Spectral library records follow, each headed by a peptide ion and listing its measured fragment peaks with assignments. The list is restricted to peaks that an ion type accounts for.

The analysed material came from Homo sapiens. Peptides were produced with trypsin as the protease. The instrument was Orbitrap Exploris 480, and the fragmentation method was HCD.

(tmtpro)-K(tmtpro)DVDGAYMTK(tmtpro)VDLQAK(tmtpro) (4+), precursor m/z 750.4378
136.075 247 imm Y
305.214 578 whole tag
426.774 155 b2^2+
451.319 999 y1
476.307 54 b3^2+
522.357 244 y2
533.822 247 b4^2+
597.851 91 b6^2+
650.415 99 y3
674.720 75 b10^3+
679.380 132 b7^2+
746.085 266 b12^3+
763.498 321 y4
821.497 55 y9^2+
878.525 195 y5
967.054 133 y12^2+
977.592 90 y6
1066.638 66 b4
1118.627 59 b12^2+
Match confidence: 0.99

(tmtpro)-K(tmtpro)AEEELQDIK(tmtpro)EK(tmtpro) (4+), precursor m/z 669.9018
305.214 648 whole tag
369.261 119 b1^2+
451.319 999 y1
469.301 184 b3^2+
506.835 161 y3^2+
533.823 209 b4^2+
562.354 90 y2-H2O
563.377 539 y4^2+
580.360 533 y2
598.343 463 b5^2+
620.891 167 y5^2+
647.366 170 y11^3+
654.885 231 b6^2+
665.404 112 p-H2O^4+
684.924 106 y6^2+
718.914 210 b7^2+
741.460 146 y7^2+
742.769 93 b11^3+
776.427 931 b8^2+
805.985 129 y8^2+
1012.666 167 y3
1177.667 432 b5-H2O
1195.678 186 b5
1308.776 92 b6
1551.848 153 b8
Match confidence: 0.99

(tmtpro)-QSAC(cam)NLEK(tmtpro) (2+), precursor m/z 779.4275
305.214 417 whole tag
405.277 126 a1
433.272 430 b1
451.319 999 y1
520.304 183 b2
563.346 69 a3
573.332 53 b3-H2O
580.361 340 y2
591.342 258 b3
693.445 169 y3
723.376 110 a4
751.374 223 b4
770.425 156 p-H2O^2+
770.918 209 p-NH3^2+
807.486 229 y4
837.417 74 a5
865.413 390 b5
950.501 162 a6
967.516 304 y5
978.496 329 b6
1038.556 191 y6
1079.550 91 a7
1107.539 458 b7
1125.588 347 y7
Match confidence: 0.99